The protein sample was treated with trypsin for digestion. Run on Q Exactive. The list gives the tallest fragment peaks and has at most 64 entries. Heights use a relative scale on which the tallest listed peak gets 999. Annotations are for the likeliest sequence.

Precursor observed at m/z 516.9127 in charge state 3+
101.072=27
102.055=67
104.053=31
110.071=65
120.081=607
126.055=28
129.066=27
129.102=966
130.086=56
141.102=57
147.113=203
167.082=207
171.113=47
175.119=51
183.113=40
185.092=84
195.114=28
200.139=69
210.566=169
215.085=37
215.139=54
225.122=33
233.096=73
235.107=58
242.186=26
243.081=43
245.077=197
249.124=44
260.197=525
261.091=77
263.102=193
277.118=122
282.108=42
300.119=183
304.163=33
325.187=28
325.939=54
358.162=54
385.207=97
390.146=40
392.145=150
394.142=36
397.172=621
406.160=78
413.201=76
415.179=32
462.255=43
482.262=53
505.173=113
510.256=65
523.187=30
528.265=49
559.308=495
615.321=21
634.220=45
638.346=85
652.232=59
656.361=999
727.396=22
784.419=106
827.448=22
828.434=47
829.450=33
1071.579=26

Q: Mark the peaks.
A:
m/z 101.072: int. GA-CO
m/z 102.055: a1
m/z 104.053: immonium M
m/z 120.081: immonium F
m/z 129.066: int. GA
m/z 129.102: y1-H2O
m/z 130.086: y1-NH3
m/z 147.113: y1
m/z 167.082: int. PS-H2O
m/z 171.113: int. LG
m/z 185.092: int. PS
m/z 195.114: int. PP
m/z 233.096: a2
m/z 235.107: int. FD-CO
m/z 242.186: y2-H2O
m/z 243.081: b2-H2O
m/z 245.077: int. DE
m/z 260.197: y2
m/z 261.091: b2
m/z 263.102: int. FD
m/z 282.108: int. PSD-H2O
m/z 300.119: int. PSD
m/z 358.162: int. DEL
m/z 390.146: b3-H2O
m/z 392.145: int. FDE
m/z 394.142: int. MFD
m/z 397.172: int. PPSD
m/z 413.201: int. PSDI
m/z 415.179: int. DELG
m/z 462.255: y4
m/z 505.173: b4-H2O
m/z 510.256: int. PPSDI
m/z 523.187: b4
m/z 559.308: y5
m/z 634.220: b5-H2O
m/z 638.346: y6-H2O
m/z 652.232: b5
m/z 656.361: y6
m/z 727.396: y7
m/z 784.419: y8

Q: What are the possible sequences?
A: EMFDELGAPPSDIK (99%)

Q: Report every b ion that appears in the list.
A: b2, b4 and b5.

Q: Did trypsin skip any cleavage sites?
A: Count: 0.